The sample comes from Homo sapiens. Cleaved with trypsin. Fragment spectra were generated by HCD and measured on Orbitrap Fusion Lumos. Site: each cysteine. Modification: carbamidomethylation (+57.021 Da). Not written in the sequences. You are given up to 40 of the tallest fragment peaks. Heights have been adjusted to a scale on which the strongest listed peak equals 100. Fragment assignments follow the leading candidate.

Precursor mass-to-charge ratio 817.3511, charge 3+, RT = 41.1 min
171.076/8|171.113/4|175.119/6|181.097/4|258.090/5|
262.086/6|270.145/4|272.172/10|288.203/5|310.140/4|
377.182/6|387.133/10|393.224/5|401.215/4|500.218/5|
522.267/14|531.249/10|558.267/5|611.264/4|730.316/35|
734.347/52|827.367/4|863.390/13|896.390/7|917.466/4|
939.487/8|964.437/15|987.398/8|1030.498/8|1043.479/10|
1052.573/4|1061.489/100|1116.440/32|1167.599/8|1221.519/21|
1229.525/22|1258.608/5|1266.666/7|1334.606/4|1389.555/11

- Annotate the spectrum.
  175.12 (y1) | 258.09 (internal PC) | 387.13 (internal PCE) | 393.22 (y3) | 500.22 (internal PCEL) | 522.27 (y4) | 531.25 (y9++) | 558.27 (b5) | 611.26 (y10++) | 730.32 (b7) | 734.35 (y6) | 827.37 (b8) | 863.39 (y7) | 964.44 (y8) | 987.40 (b9) | 1043.48 (y9-H2O) | 1061.49 (y9) | 1116.44 (b10) | 1221.52 (y10) | 1229.53 (b11) | 1334.61 (y11) | 1389.56 (b12)

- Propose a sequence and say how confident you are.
  KGEGWGDPCELCPTEPDEAFR
Match probability: 99%

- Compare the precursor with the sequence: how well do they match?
  Calculation gives m/z 817.3511, hence an error of 0.0 ppm.

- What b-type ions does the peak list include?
  b5, b7, b8, b9, b10, b11 and b12.

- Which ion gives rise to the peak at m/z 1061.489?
  At m/z 1061.489: y9, corresponding to the last 9 residues (PTEPDEAFR), charge 1+.

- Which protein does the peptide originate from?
  Fibrillin-1 (FBN1, P35555), residues 2088 to 2108.